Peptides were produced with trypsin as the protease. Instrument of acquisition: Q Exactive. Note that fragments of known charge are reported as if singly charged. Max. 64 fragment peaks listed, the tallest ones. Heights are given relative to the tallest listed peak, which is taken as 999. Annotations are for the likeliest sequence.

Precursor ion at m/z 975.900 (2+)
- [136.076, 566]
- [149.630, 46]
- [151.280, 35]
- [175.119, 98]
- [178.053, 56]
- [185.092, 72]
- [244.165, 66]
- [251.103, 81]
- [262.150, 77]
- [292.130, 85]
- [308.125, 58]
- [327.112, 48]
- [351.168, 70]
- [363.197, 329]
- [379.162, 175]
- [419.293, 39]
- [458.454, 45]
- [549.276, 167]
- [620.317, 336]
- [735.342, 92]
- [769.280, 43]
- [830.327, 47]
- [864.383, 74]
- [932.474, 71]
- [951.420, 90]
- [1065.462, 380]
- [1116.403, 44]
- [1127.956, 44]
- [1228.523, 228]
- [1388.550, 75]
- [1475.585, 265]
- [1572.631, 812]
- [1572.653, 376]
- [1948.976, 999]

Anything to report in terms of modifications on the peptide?
Yes. To report: carbamidomethylation on C7.

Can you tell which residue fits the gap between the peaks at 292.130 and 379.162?
Measured gap 87.032 versus residue mass 87.032: a match to serine (S).

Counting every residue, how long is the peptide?
It has 17 residues.

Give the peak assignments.
175.119 is y1, 262.150 is y2, 363.197 is y3, 549.276 is y4, 620.317 is y5, 735.342 is y6, 864.383 is y7, 951.420 is y8, 1065.462 is y9, 1228.523 is y10, 1388.550 is y11, 1475.585 is y12, 1572.631 is y13, 830.327 is y14²⁺, 292.130 is b3, 379.162 is b4, 351.168 is a4, 185.092 is int(SP), 251.103 is int(YS), 308.125 is int(GYS), 136.076 is immonium Y

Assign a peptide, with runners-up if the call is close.
AGYSPSC(cam)YNSEDAWTSR, probability 99%

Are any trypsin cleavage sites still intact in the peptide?
It has none.

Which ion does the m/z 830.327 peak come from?
The peak at m/z 830.327 is y14²⁺: the last 14 residues (SPSCYNSEDAWTSR), charge 2+.